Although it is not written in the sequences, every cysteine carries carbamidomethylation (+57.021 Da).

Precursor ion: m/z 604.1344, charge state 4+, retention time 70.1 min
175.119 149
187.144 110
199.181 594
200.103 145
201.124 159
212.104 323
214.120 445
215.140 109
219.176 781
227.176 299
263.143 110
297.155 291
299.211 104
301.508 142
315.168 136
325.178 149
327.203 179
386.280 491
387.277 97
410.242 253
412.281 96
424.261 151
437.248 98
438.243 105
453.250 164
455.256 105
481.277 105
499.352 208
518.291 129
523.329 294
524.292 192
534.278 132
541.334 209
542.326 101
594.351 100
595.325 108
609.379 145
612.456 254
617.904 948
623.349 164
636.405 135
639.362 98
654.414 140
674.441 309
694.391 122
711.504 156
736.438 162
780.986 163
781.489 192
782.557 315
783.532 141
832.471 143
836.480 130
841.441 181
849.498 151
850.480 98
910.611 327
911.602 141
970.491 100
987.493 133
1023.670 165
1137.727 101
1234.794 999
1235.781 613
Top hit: LLGGVTIAQGGVLPNIQAVLLPK(me)K
Assignment confidence: moderate, 80%
Competing matches: LLGGVTIAQGGVLPNIQAVLLPKK(me), very low, 10%
Peak annotations, taking the likeliest candidate:
m/z 1234.794: y11
m/z 617.904: y11++
m/z 199.181: a2
m/z 386.280: y3
m/z 214.120: internal-GGV
m/z 910.611: y8
m/z 212.104: internal-PN
m/z 782.557: y7
m/z 674.441: y12++
m/z 227.176: b2
m/z 523.329: b6-H2O
m/z 612.456: y5
m/z 541.334: b6
m/z 499.352: y4
m/z 781.489: y15++ M+1
m/z 327.203: internal-LGGV
m/z 623.349: internal-PNIQAV
m/z 453.250: internal-PNIQ
m/z 780.986: y15++
m/z 201.124: internal-VT
m/z 711.504: y6
m/z 609.379: y11-NH3++
m/z 200.103: internal-AQ
m/z 654.414: b7
m/z 315.168: internal-GGVT
m/z 636.405: b7-H2O
m/z 836.480: b9-NH3
m/z 187.144: internal-TI-CO
m/z 215.140: internal-TI
m/z 1137.727: y10

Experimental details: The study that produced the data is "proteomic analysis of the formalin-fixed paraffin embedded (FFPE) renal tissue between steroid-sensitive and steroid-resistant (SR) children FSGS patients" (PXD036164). Sample: Homo sapiens. Sample conditions: material: kidney biopsy, formalin-fixed paraffin-embedded; clinical group: focal segmental glomerulosclerosis (children). The protease here was trypsin. Measured on Q Exactive HF (HCD).